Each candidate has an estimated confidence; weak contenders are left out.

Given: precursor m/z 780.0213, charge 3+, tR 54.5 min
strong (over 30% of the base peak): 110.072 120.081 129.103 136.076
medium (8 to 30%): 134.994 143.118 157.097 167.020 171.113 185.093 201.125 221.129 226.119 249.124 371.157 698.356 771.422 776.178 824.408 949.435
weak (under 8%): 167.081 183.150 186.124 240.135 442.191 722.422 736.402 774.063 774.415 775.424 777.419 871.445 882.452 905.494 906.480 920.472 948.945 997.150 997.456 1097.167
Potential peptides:
#1 PSADAPMFVM[Oxidation]GVNHEKYDNSL - about even
#2 PSADAPM[Oxidation]FVMGVNHEKYDNSL - less likely
The doubt is over which residue is modified.
Matched peaks (top candidate):
immonium H 110.072
immonium F 120.081
immonium Y 136.076
a2 157.097
b2-H2O 167.081
b2 185.093
y2-H2O 201.125
b4 371.157
b5 442.191
y16^2+ 948.945

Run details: The study covers Escherichia coli and Homo sapiens. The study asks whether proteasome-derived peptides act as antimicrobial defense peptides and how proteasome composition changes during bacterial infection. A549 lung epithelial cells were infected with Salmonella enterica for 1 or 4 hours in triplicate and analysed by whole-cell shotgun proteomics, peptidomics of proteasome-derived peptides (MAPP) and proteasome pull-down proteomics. Experimental condition: strain: A549; material: cells. The experiment did not involve protease digestion of the sample. The peptide ions were fragmented by HCD; the mass spectrometer was Orbitrap Exploris 480.